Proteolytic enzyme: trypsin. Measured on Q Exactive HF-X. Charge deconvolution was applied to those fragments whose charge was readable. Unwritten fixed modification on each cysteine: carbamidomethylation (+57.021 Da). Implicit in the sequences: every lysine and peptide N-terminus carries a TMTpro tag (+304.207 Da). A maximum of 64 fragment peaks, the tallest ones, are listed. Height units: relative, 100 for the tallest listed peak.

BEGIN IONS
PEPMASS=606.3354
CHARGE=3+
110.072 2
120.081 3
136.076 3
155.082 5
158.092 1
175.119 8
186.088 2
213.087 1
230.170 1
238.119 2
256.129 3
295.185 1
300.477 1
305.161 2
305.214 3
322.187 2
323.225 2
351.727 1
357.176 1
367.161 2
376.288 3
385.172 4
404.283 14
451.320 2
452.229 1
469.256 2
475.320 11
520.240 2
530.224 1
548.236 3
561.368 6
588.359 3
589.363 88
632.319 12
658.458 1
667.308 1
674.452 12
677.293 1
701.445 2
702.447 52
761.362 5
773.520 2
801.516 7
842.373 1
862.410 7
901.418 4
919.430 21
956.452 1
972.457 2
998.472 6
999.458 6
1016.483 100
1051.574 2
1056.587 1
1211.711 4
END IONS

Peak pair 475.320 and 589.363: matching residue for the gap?
That is a gap of 114.043, so it matches asparagine (N) (residue mass 114.043).

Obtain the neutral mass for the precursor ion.
A neutral mass of 1815.984 Da follows from (m/z − 1.00728) × 3.

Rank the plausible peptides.
#1 VANLVPGTEYFFR [almost certain]

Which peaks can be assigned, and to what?
175.119 (y1); 322.187 (y2); 469.256 (y3); 632.319 (y4); 761.362 (y5); 862.410 (y6); 919.430 (y7); 1016.483 (y8); 404.283 (b1); 475.320 (b2); 589.363 (b3); 702.447 (b4); 801.516 (b5); 158.092 (y1-17); 305.161 (y2-17); 452.229 (y3-17); 901.418 (y7-18); 998.472 (y8-18); 999.458 (y8-17); 376.288 (a1); 561.368 (a3); 674.452 (a4); 773.520 (a5); 155.082 (internal PG); 186.088 (internal AN); 238.119 (internal PGT-18); 256.129 (internal PGT); 385.172 (internal PGTE); 548.236 (internal PGTEY); 120.081 (immonium F); 136.076 (immonium Y); 305.214 (tag ion)

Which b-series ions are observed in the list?
b1, b2, b3, b4 and b5.

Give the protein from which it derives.
Titin (TTN, A0A9F5I8Y1), residues 18052 to 18064.

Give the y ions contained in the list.
y1, y2, y3, y4, y5, y6, y7 and y8.